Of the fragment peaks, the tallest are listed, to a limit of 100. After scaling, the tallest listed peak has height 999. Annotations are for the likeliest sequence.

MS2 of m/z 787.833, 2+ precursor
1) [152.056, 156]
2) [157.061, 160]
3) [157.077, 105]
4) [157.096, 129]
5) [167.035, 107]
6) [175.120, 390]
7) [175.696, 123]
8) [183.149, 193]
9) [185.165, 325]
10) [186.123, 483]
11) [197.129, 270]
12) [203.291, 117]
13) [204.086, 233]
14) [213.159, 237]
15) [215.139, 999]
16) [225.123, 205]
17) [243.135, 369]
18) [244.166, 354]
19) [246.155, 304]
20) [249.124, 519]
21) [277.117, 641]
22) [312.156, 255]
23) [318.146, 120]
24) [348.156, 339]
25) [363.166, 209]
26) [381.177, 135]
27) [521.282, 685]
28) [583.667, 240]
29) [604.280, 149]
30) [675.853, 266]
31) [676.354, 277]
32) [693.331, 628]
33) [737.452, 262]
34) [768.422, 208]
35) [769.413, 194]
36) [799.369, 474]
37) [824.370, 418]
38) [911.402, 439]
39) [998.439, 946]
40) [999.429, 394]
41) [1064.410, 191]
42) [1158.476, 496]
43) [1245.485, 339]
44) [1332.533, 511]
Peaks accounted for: y1 at 175.12, y2 at 246.16, y4 at 521.28, y6 at 693.33, y7 at 824.37, y8 at 911.40, y9 at 998.44, y10 at 1158.48, y11 at 1245.49, y12 at 1332.53, b2 at 243.14, b2-H2O at 225.12, b3-H2O at 312.16, a2 at 215.14
Candidate peptides:
1. EISSC[Carbamidomethyl]SSMGDFQAR (0.99)
Modified residues: carbamidomethylation on C5
Elemental formula: C62H99N19O25S2
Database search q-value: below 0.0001
Source protein: Serine--tRNA ligase (serS, Q1LQJ5)
Location: 358-371
Neutral mass: 1573.651 Da

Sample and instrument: The sample originates from Cupriavidus metallidurans CH34. Sample details: medium: Tris-buffered mineral salt medium with sodium gluconate. Proteins were proteolysed with trypsin. Measured on Orbitrap Exploris 480 (HCD).